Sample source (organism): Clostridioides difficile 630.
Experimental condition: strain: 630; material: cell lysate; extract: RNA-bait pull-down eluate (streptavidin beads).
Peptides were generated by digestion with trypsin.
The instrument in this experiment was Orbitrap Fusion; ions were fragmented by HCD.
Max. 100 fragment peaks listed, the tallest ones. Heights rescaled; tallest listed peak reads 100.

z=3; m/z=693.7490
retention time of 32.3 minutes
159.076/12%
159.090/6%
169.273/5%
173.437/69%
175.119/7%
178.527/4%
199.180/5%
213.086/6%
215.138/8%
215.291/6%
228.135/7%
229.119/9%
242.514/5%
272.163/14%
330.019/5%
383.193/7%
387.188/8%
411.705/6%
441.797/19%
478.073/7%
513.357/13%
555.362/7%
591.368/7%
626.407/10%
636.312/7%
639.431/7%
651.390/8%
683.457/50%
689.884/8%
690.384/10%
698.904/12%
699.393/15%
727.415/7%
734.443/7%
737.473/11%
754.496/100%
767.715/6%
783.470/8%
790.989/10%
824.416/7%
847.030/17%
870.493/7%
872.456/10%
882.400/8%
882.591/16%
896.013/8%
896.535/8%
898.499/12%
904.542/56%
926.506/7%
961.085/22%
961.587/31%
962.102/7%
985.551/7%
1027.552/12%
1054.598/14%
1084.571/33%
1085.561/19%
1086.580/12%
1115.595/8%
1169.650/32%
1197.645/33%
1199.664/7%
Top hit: SAIDILREEGIKAGLIRPK
Confidence: very high, 99%
Modified residues: none | Formula: C92H163N27O27 | Calculated mass: 2078.2212 Da | Precursor error: +1.9 ppm | Share of listed intensity explained: 61% | Backbone bonds with an ion: 11 of 18 | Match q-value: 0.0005 | From protein: Ferredoxin/flavodoxin oxidoreductase,alpha subunit (CD630_01160, Q18CK8) | Position in protein: 264-282 | Taxon: Clostridioides difficile | Precursor neutral mass: 2078.225 Da
Fragment annotation: 754.496 (y7), 904.542 (y16^2), 683.457 (y6), 1197.645 (b11), 1084.571 (b10), 1169.650 (a11), 961.587 (y17^2 M+1), 961.085 (y17^2), 441.797 (y8^2), 847.030 (y15^2), 882.591 (y8), 272.163 (b3), 513.357 (y4), 1027.552 (b9), 698.904 (b13^2), 159.076 (b2), 898.499 (b8), 737.473 (y7-17), 690.384 (b13-17^2), 229.119 (ID internal), 896.013 (y16-17^2), 387.188 (b4), 689.884 (b13-18^2), 727.415 (b14^2), 591.368 (y11^2)